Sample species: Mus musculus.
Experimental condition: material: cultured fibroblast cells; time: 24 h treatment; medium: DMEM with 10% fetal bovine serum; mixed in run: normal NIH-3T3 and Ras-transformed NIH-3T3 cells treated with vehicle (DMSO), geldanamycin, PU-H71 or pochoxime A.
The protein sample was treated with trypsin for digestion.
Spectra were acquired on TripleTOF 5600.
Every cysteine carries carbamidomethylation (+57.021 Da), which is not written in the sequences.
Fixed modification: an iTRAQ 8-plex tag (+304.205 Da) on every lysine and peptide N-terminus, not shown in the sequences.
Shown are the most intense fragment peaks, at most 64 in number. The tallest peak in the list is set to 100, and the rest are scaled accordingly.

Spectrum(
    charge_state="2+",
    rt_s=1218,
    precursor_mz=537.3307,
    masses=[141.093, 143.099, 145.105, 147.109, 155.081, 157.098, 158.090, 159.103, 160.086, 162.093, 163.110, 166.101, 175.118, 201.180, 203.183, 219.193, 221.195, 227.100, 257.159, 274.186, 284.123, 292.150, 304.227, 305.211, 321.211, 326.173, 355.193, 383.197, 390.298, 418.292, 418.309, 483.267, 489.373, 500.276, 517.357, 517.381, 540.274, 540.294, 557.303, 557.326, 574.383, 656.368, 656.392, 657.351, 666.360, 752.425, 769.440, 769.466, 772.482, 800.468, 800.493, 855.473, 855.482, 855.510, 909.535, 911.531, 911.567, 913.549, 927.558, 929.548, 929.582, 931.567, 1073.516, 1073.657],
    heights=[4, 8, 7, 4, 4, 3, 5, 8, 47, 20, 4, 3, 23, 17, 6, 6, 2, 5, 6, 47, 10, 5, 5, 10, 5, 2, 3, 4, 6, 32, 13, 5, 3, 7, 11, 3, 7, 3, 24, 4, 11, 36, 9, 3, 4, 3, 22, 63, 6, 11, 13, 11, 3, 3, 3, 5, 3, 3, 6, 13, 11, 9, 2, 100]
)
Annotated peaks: 175.118 [y1], 274.186 [y2], 500.276 [y4], 557.303 [y5], 656.368 [y6], 418.292 [b1], 517.357 [b2], 574.383 [b3], 800.493 [b5], 158.090 [y1-NH3], 257.159 [y2-NH3], 540.274 [y5-NH3], 390.298 [a1], 489.373 [a2], 772.482 [a5], 1073.657 [precursor], 284.123 [internal GPE], 305.211 [intact tag]
Proposed peptide: LVGPEVR [very strong]
PTMs: only the fixed ones; Formula: C41[13C]7H84N13[15N]O13; Precursor error: -7.4 ppm; Matched intensity: 48%; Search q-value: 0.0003; Observed mass: 1072.647 Da; Residues the ladder does not order: P4-E5